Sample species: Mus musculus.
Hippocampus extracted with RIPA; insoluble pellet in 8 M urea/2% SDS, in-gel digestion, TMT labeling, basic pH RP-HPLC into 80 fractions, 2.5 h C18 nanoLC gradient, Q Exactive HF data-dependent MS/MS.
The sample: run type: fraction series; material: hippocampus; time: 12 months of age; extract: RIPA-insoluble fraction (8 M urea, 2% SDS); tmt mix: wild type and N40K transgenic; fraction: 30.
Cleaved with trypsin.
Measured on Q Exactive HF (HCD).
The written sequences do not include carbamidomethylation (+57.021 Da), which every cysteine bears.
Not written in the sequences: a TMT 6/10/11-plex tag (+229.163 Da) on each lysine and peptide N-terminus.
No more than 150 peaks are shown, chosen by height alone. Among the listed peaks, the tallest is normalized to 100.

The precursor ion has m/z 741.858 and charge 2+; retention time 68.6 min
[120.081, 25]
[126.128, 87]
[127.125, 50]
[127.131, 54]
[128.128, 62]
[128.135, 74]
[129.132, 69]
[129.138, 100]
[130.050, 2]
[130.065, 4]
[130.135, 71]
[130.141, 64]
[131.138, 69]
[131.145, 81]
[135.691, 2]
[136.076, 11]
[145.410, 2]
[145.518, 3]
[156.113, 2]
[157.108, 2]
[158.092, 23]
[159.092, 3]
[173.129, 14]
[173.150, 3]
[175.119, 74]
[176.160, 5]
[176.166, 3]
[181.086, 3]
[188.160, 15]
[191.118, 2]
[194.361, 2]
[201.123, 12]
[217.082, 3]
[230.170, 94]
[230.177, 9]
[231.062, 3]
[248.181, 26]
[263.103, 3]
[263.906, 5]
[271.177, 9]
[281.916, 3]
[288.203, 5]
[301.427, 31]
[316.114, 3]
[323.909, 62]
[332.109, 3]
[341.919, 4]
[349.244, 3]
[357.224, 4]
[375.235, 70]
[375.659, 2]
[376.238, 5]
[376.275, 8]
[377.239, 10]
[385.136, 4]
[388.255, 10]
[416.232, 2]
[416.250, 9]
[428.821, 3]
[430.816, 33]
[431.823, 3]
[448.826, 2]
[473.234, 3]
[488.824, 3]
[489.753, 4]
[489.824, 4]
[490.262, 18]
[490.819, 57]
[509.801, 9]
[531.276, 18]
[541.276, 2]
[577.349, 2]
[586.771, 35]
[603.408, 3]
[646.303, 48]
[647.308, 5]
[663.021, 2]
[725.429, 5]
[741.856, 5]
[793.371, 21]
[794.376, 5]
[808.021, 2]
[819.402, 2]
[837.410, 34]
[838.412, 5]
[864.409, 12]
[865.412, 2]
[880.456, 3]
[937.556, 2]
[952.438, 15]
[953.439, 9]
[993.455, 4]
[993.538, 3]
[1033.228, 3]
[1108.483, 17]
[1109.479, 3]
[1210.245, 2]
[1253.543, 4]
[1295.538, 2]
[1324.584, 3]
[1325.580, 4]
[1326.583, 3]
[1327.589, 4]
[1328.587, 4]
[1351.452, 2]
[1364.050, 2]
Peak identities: 175.119 = y1, 288.203 = y2, 375.235 = y3, 490.262 = y4, 837.410 = y7, 952.438 = y8, 416.250 = b1, 531.276 = b2, 646.303 = b3, 793.371 = b4, 864.409 = b5, 993.455 = b6, 1108.483 = b7, 157.108 = y1-H2O, 158.092 = y1-NH3, 271.177 = y2-NH3, 357.224 = y3-H2O, 473.234 = y4-NH3, 819.402 = y7-H2O, 388.255 = a1, 741.856 = prec++, 173.129 = int. SL-CO, 201.123 = int. SL, 231.062 = int. N(deam)D, 263.103 = int. DF, 316.114 = int. AED, 332.109 = int. EDS, 120.081 = imm(F), 159.092 = imm(W), 230.170 = cleaved tag, 126.128 = reporter ion, 127.125 = reporter ion, 127.131 = reporter ion, 128.128 = reporter ion, 128.135 = reporter ion, 129.132 = reporter ion, 129.138 = reporter ion, 130.135 = reporter ion, 130.141 = reporter ion, 131.138 = reporter ion, 131.145 = reporter ion, 376.238 = y3 isotope, 647.308 = b3 isotope, 794.376 = b4 isotope, 838.412 = y7 isotope, 865.412 = b5 isotope, 953.439 = y8 isotope, 1109.479 = b7 isotope
Assignment: WN(deam)DFAEDSLR
Match probability: 99%
Matched intensity: 76% | Cleavages seen: 9 of 9 | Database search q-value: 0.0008